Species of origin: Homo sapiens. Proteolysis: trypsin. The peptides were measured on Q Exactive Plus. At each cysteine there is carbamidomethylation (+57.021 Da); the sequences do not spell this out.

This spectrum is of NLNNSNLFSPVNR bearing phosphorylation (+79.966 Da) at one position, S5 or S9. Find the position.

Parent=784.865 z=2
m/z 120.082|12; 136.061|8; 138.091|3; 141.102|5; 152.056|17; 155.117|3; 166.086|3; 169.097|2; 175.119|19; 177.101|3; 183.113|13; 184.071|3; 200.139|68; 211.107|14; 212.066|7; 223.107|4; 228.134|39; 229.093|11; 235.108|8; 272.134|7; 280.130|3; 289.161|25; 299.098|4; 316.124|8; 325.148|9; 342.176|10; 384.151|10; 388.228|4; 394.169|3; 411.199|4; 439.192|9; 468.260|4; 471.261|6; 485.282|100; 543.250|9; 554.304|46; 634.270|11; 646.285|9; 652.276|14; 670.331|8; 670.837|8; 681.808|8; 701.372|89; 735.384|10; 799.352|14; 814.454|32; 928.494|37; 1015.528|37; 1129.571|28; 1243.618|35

The modification resides on S9; written in full, NLNNSNLFS(ph)PVNR. When tested against b5 at 543.250, y5 at 652.276 and y6 at 799.352, the placement at S9 holds and the placement at S5 does not.

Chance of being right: 99%
Fragment annotation:
immonium F 120.08
y1 175.12
a2 200.14
b2-17 211.11
b2 228.13
internal NN 229.09
y2-17 272.13
y2 289.16
internal NNS 316.12
b3-17 325.15
b3 342.18
y3 388.23
b4-17 439.19
y4-17 468.26
y4 485.28
b5 543.25
y5-98 554.30
y5-18 634.27
y5 652.28
y6-98 701.37
y6 799.35
y7-98 814.45
y8-98 928.49
y9-98 1015.53
y10-98 1129.57
y11-98 1243.62